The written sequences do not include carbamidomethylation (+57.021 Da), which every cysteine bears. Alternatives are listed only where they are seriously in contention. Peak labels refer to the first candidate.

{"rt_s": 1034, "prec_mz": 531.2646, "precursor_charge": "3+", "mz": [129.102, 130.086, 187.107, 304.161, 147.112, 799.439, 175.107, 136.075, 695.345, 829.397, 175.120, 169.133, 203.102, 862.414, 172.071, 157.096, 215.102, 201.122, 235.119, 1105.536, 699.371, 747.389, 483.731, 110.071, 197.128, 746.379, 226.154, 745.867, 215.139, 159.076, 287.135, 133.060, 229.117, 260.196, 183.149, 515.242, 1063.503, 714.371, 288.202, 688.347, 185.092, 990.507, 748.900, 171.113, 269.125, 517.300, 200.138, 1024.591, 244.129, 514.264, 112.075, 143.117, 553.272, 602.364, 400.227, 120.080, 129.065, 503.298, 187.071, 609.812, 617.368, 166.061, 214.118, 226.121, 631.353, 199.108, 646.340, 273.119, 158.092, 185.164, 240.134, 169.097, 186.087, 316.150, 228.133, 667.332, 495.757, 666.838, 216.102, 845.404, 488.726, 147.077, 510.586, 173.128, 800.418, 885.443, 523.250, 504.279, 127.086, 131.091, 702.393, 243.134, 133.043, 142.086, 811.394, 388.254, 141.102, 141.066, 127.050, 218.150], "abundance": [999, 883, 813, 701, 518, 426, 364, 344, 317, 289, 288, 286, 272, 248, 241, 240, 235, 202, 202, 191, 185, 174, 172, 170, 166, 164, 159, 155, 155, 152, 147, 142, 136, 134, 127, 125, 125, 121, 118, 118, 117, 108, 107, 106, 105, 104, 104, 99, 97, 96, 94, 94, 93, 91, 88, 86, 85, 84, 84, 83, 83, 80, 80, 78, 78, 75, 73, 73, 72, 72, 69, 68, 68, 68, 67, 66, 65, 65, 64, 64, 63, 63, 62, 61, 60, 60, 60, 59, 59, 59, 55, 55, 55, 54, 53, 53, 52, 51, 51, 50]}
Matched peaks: y1 +K = 147.112, y2 +L = 260.196, y3 +Q = 388.254, y4 +E = 517.300, y5 +E = 646.340, y6 +T = 747.389, y7 +D = 862.414, y8 +K = 990.507, y8++ = 495.757, y9 +D = 1105.536, y9++ = 553.272, y10++ +L = 609.812, y11++ +N = 666.838, y12++ +G = 695.345, y13++ +T = 745.867, b2 +TT = 203.102, b8 = 845.404, y1-H2O = 129.102, y1-NH3 = 130.086, b2-H2O = 185.092, a2 = 175.107, int(TGN) = 273.119
Best match: TTGNLDKDTEEQLK - 99%
PTMs: none; Formula: C65H110N18O28; Intensity explained: 33%; Bonds covered: 13 of 13; Observed mass: 1590.772 Da

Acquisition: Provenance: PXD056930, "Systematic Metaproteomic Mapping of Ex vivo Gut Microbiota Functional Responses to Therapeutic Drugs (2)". Sample details: organism: human gut metagenome; material: feces (ex vivo cultured gut microbiota). The proteins had been digested by trypsin. Mass spectrometer: Orbitrap Exploris 480. Fragmentation method: HCD.